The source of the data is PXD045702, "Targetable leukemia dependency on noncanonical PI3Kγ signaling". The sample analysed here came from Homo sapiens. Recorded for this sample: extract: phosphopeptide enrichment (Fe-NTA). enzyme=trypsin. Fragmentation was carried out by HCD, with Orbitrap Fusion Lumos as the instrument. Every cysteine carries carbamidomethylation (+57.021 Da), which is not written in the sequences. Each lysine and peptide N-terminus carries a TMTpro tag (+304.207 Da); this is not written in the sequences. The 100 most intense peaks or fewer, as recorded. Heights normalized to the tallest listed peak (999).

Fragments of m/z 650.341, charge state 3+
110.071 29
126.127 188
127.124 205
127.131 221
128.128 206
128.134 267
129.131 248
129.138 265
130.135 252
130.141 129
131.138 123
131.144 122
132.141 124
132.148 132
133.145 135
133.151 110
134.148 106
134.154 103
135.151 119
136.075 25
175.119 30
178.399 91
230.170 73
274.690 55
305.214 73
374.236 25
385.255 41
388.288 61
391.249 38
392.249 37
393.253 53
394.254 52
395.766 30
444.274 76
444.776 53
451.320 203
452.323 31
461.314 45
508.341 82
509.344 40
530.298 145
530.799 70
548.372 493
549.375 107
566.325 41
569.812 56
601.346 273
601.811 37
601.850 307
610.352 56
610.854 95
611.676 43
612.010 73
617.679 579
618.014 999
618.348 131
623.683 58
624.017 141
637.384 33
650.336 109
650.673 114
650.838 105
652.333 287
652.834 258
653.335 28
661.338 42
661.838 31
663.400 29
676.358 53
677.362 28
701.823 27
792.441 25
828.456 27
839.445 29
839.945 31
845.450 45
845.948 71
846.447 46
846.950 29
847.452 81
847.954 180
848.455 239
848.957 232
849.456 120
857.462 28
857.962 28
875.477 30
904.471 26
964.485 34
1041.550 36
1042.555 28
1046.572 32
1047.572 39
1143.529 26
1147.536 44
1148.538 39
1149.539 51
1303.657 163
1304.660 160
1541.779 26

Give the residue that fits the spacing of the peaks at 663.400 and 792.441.
A gap of 129.041 fits glutamate (E), residue mass 129.043.

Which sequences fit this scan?
RPFLS(+79.97)GDEDPK
Certainty: firm, 99%

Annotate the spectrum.
126.127 reporter ion, 127.124 reporter ion, 127.131 reporter ion, 128.128 reporter ion, 128.134 reporter ion, 129.131 reporter ion, 129.138 reporter ion, 130.135 reporter ion, 130.141 reporter ion, 131.138 reporter ion, 131.144 reporter ion, 132.141 reporter ion, 132.148 reporter ion, 133.145 reporter ion, 133.151 reporter ion, 134.148 reporter ion, 134.154 reporter ion, 135.151 reporter ion, 274.690 y2 2+, 305.214 cleaved tag, 444.274 b5-H3PO4 2+, 444.776 b5-H3PO4 2+ isotope, 451.320 y1, 452.323 y1 isotope, 461.314 b1, 530.298 b7-H3PO4 2+, 530.799 b7-H3PO4 2+ isotope, 548.372 y2, 549.375 y2 isotope, 617.679 precursor-H3PO4 3+, 618.014 precursor-H3PO4 3+ isotope, 618.348 precursor-H3PO4 3+ 2nd isotope, 650.336 precursor 3+, 650.673 precursor 3+ isotope, 652.333 b9-H3PO4 2+, 652.834 b9-H3PO4 2+ isotope, 653.335 b9-H3PO4 2+ 2nd isotope, 663.400 y3, 792.441 y4, 964.485 y6, 1303.657 b9-H3PO4, 1304.660 b9-H3PO4 isotope

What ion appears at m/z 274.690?
The peak at m/z 274.690 comes from y2 2+, that is, the last 2 residues (PK), charge 2+.

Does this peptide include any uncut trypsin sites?
Missed cleavages: none.

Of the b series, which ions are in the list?
b1.

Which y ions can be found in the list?
y1, y2, y3, y4 and y6.